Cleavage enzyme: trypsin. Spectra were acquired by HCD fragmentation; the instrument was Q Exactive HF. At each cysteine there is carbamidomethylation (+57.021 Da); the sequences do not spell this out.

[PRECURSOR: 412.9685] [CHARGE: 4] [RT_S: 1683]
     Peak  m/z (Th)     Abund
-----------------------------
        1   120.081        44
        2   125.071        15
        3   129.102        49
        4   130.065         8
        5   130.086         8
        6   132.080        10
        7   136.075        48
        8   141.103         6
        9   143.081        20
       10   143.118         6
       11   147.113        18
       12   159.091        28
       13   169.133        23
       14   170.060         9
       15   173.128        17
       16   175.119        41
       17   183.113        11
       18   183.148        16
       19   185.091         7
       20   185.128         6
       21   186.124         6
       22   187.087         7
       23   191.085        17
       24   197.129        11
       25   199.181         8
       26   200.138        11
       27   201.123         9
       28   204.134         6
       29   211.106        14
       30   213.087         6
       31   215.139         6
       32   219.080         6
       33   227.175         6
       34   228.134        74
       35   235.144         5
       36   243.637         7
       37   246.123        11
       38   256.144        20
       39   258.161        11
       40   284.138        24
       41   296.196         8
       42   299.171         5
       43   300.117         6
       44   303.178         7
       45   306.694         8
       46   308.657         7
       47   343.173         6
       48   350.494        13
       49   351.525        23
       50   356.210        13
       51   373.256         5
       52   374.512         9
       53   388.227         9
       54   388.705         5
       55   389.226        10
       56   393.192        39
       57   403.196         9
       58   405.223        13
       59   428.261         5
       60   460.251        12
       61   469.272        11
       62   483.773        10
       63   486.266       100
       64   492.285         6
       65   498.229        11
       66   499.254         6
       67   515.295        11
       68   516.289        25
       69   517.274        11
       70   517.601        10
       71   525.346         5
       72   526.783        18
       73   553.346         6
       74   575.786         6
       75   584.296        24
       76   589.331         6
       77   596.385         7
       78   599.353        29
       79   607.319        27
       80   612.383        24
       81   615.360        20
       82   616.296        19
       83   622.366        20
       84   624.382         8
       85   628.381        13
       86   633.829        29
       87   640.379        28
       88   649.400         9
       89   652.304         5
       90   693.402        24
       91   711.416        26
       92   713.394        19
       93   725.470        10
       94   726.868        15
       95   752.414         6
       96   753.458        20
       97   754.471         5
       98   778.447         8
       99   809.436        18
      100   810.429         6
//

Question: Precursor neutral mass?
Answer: Mass (neutral) 1647.845 Da, computed as (m/z − 1.00728) × 4.

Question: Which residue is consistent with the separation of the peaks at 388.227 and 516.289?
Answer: Between the peaks lies a gap of 128.062, matching glutamine (Q), for which the residue mass is 128.059.

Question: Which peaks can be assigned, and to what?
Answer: 175.119 (y1), 388.227 (y3), 516.289 (y4), 615.360 (y5), 752.414 (y6), 809.436 (y7), 405.223 (y7++), 469.272 (y8++), 526.783 (y9++), 351.525 (y9+++), 584.296 (y10++), 633.829 (y11++), 726.868 (y12++), 517.274 (y13+++), 197.129 (b2), 575.786 (y10-NH3++), 169.133 (a2), 159.091 (imm. W)

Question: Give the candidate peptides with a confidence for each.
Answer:
1. VPWVDDKGHVQVNR - very strong